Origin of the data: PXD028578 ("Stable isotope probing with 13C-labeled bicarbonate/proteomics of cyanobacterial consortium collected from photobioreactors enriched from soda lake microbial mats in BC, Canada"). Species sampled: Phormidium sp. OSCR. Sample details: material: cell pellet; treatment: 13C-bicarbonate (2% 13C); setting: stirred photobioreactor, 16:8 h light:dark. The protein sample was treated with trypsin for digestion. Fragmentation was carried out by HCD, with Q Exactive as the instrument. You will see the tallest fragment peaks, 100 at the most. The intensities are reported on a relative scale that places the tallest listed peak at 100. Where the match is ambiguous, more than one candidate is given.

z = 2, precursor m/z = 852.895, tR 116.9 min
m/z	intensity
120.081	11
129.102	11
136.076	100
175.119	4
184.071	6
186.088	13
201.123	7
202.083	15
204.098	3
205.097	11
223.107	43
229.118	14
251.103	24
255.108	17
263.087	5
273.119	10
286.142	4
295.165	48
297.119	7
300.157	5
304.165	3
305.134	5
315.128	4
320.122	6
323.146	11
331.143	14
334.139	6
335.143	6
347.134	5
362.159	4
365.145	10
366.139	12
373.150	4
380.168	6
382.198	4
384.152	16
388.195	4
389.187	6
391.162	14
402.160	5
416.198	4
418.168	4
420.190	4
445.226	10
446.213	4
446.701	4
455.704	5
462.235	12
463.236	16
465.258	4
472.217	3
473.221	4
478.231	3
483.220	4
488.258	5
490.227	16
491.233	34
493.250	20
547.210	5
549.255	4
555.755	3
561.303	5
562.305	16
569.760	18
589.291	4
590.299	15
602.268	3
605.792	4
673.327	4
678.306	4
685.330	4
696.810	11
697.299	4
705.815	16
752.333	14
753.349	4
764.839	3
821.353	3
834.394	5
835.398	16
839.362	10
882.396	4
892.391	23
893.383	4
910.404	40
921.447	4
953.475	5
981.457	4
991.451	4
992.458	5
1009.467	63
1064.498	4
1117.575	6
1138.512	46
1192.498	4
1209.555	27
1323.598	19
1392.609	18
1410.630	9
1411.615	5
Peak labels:
Y immonium 136.076
b11 1009.467
y2 295.165
b12 1138.512
int(SY-CO) 223.107
b10 910.404
b13 1209.555
int(SY) 251.103
b10-H2O 892.391
b5 493.250
b14 1323.598
b15-H2O 1392.609
b12²⁺ 569.760
int(ANS-H2O) 255.108
b15²⁺ 705.815
int(NS) 202.083
int(VE) 229.118
b8 752.333
b2 186.088
b3 323.146
b15-H2O²⁺ 696.810
int(NSY) 365.145
int(ANS) 273.119
b9 839.362
b15 1410.630
int(LS) 201.123
int(EAN-H2O) 297.119
b4 380.168
int(NS-H2O) 184.071
int(EANS) 402.160
b3-H2O 305.134
int(AVE) 300.157
b11-NH3 992.458
b10²⁺ 455.704
int(NSY-H2O) 347.134
b10-NH3 893.383
b15-NH3²⁺ 697.299
a5 465.258
y3 382.198
b11-H2O 991.451
b10-H2O²⁺ 446.701
b9²⁺ 420.190
int(EAN) 315.128
b4-H2O 362.159
y6-H2O 678.306
b9-H2O 821.353
y4-H2O 478.231
Suggested sequence: ANHGLSGDSAVEANSYL (99%)
Molecular formula: C71H109N21O28
Theoretical neutral mass: 1703.7751 Da
Intensity explained: 66%
Specificity: one end was not made by the enzyme